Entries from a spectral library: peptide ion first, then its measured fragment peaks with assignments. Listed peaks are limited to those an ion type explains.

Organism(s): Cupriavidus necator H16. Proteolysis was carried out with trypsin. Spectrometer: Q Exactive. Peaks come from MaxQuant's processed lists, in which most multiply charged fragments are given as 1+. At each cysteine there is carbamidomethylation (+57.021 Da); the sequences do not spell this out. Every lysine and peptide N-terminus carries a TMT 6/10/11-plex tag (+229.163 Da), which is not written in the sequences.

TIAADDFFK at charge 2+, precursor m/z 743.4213
120.082 12 imm(F)
230.172 89 tag ion
303.225 12 a1
331.220 37 b1
376.277 37 y1
416.309 8 a2
426.293 3 b2-H2O
487.347 3 a3
515.341 19 b3
523.346 11 y2
586.378 8 b4
670.414 26 y3
701.404 16 b5
785.440 15 y4
816.432 28 b6
900.468 6 y5
935.503 3 a7
963.500 10 b7
971.505 10 y6
1042.544 13 y7
1110.571 4 b8
1155.627 9 y8
1485.839 100 precursor
Probability correct: 99%